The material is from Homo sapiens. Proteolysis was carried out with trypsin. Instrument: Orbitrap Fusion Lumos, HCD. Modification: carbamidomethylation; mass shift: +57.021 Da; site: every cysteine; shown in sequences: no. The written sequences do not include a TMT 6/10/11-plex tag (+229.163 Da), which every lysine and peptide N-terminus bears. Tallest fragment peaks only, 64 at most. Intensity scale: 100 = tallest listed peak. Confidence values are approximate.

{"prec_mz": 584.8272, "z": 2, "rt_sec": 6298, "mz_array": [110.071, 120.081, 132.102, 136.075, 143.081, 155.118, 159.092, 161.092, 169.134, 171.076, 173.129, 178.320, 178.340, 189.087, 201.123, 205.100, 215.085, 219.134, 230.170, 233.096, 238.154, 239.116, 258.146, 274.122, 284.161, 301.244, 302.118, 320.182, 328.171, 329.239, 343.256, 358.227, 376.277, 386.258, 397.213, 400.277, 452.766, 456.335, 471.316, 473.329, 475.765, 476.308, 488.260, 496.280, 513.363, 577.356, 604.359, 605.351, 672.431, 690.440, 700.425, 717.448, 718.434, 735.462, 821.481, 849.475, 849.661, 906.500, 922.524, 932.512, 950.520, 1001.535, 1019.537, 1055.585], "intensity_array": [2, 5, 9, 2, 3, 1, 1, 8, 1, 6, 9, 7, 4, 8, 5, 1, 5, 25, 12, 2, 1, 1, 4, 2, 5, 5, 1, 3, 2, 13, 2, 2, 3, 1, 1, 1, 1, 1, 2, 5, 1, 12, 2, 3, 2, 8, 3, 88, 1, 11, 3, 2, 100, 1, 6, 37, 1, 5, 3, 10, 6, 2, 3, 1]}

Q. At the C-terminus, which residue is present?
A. L/I = leucine or isoleucine.

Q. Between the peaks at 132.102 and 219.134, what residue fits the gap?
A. Observed 87.032, residue mass 87.032, matched to serine (S).

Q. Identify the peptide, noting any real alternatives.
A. VFELMTSL (high)

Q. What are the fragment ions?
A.
mz,ion
120.081,Imm-F
132.102,y1
161.092,internal TS-CO
171.076,internal TS-H2O
189.087,internal TS
201.123,y2-H2O
205.100,internal MT-CO
215.085,internal MT-H2O
219.134,y2
230.170,cleaved tag
233.096,internal MT
301.244,a1
320.182,y3
329.239,b1
476.308,b2
577.356,a3
605.351,b3
690.440,a4
700.425,b4-H2O
718.434,b4
821.481,a5
849.475,b5
922.524,a6
932.512,b6-H2O
950.520,b6
1019.537,b7-H2O

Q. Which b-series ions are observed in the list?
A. b1, b2, b3, b4, b5 and b6.

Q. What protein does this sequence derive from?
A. Proteasome activator complex subunit 1 (PSME1, Q06323), residues 156 to 163.

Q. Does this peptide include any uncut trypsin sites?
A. Count: 0.

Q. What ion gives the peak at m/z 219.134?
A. m/z 219.134 is assigned as y2, that is, the last 2 residues (SL), charge 1+.